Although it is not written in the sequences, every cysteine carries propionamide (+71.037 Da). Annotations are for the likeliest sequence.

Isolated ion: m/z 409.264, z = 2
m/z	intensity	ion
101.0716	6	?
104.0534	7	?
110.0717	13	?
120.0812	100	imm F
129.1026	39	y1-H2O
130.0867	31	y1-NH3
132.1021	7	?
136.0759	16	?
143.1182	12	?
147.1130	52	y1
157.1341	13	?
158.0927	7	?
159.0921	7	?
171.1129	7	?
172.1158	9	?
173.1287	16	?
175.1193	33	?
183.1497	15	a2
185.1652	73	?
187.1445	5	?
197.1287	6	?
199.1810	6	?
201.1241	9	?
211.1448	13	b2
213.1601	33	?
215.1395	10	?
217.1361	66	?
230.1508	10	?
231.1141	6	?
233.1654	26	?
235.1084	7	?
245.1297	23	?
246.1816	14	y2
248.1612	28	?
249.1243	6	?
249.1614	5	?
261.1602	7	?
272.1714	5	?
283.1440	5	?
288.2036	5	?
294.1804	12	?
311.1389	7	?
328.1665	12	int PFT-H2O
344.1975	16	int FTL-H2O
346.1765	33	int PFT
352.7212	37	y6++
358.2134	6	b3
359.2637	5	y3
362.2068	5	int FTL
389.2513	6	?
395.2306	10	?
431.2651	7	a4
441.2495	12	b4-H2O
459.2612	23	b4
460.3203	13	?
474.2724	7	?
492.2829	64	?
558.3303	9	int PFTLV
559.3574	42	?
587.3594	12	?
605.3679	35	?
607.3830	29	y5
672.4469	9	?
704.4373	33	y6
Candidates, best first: {"LPFTLVK": "98%"}
Modifications: none
Chemical formula: C41H68N8O9
Calculated mass: 816.5109 Da
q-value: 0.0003

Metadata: Cleavage enzyme: trypsin. Run on Q Exactive.